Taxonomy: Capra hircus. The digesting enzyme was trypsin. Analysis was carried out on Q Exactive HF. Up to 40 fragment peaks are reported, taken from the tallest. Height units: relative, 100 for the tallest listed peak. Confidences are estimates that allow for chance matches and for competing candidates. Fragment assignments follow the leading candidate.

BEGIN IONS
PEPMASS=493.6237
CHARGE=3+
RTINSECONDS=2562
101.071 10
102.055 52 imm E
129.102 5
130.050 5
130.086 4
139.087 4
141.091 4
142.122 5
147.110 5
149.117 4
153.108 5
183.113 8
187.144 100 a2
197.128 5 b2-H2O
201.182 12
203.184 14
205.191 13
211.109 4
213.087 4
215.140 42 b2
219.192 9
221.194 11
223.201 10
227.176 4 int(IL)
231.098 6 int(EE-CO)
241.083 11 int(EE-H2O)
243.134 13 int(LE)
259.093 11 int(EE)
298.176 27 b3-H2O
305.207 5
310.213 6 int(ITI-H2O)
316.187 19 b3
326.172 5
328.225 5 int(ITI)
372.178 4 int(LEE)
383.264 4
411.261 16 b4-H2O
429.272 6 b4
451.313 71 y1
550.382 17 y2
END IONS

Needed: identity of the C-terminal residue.
Lysine, K.

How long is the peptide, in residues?
Its length is 10 residues.

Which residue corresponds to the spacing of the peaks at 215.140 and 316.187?
The gap amounts to 101.047; the matching residue is threonine (T) at residue mass 101.048.

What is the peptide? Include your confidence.
  TITILEEEVK(+304.21) [almost certain]

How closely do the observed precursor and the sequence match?
Theoretical m/z 493.6255; mass error -3.6 ppm.

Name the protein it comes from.
Alpha-2-macroglobulin bait region domain-containing protein (A0A8C2NDC4), residues 223 to 232 (not unique: other genes encoding it, 3).

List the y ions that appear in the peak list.
y1 and y2.

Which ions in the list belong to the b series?
b2, b3 and b4.